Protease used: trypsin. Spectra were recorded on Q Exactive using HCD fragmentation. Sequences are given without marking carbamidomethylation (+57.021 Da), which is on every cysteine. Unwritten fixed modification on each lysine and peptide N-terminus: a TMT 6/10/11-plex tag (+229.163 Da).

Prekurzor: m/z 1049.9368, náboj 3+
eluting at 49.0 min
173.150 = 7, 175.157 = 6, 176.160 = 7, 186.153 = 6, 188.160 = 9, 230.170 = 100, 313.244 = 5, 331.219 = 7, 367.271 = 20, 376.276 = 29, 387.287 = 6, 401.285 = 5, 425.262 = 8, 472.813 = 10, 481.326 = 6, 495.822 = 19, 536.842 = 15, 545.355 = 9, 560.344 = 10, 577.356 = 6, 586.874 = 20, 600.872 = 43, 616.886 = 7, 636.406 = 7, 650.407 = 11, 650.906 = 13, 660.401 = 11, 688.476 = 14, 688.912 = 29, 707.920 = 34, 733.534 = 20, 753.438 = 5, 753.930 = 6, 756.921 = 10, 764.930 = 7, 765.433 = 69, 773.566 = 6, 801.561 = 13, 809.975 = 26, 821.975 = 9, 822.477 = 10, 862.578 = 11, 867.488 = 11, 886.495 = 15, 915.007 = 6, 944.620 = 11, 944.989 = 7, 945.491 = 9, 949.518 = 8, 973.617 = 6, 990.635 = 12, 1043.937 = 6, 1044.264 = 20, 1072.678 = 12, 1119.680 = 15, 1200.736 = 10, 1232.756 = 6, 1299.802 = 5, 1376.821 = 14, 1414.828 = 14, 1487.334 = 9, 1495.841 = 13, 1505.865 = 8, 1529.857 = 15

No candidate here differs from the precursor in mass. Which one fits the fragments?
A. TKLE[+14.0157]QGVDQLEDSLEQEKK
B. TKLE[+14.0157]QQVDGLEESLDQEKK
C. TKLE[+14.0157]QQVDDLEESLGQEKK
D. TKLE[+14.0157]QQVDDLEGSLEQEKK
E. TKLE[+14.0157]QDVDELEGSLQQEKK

TKLE[+14.0157]QQVDDLEGSLEQEKK, listed as D. Match counts for b and y ions: 20 for A, 21 for B, 30 for C, 36 for D and 15 for E.

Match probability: 90%
Peak annotations:
tag ion 230.170
b1+ 331.219
y2++ 367.271
y1+ 376.276
b3++ 401.285
b4++ 472.813
y4++ 495.822
b5++ 536.842
y5++ 560.344
b6++ 600.872
y6++ 616.886
b7++ 650.407
b7++ iso1 650.906
y7++ 660.401
b2+ 688.476
y8++ 688.912
b8++ 707.920
y2+ 733.534
y9++ 753.438
b9-NH3++ 756.921
b9++ 765.433
a3+ 773.566
b3+ 801.561
y10++ 809.975
b10++ 821.975
b10++ iso1 822.477
y3+ 862.578
y11++ 867.488
b11++ 886.495
b12++ 915.007
b4+ 944.620
b13-H2O++ 949.518
y4-NH3+ 973.617
y4+ 990.635
precursor-H2O+++ 1043.937
precursor-NH3+++ 1044.264
b5+ 1072.678
y5+ 1119.680
b6+ 1200.736
y6+ 1232.756
b7+ 1299.802
y8+ 1376.821
b8+ 1414.828
y9+ 1505.865
b9+ 1529.857